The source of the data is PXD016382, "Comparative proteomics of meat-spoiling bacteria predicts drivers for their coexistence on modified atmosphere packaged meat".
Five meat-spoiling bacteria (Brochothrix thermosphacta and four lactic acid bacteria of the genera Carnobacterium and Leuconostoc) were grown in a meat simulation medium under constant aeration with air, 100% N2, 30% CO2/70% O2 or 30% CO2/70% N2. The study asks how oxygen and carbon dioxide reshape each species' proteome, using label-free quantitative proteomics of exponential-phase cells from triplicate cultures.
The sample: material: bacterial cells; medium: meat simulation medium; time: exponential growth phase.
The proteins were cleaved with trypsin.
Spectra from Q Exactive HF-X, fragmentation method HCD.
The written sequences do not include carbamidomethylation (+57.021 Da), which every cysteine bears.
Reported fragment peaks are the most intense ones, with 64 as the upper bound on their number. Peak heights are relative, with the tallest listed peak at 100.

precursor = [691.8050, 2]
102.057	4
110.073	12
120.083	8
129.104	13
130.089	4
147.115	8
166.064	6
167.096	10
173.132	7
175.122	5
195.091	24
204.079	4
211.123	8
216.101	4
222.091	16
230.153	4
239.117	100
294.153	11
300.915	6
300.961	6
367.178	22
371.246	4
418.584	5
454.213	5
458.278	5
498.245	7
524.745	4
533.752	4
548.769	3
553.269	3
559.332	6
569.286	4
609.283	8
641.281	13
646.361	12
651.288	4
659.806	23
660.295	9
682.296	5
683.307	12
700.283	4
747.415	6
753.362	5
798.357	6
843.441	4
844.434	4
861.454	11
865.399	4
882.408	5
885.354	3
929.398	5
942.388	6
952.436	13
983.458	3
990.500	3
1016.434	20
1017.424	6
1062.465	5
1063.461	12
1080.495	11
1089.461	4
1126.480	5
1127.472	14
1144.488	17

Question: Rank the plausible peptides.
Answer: THQSMDNAGFM[+15.9949]K [99%]

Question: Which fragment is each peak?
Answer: {"y1": 147.115, "y2": 294.153, "y4": 498.245, "y5": 569.286, "y7": 798.357, "y8": 929.398, "y9": 1016.434, "y10": 1144.488, "y11(2+)": 641.281, "b2": 239.117, "b3": 367.178, "b4": 454.213, "b6": 700.283, "b9": 942.388, "b10": 1089.461, "y1-H2O": 129.104, "y1-NH3": 130.089, "y2-CH4SO": 230.153, "y8-CH4SO": 865.399, "y9-CH4SO": 952.436, "y10-CH4SO": 1080.495, "y10-H2O": 1126.480, "y10-NH3": 1127.472, "y11-CH4SO(2+)": 609.283, "a2": 211.123, "prec-CH4SO(2+)": 659.806, "internal QS": 216.101, "imm(H)": 110.073, "imm(F)": 120.083}

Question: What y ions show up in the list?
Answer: y1, y2, y4, y5, y7, y8, y9, y10 and y11.

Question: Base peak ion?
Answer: The peak at m/z 239.117 belongs to b2, i.e. the first 2 residues (TH), charge 1+.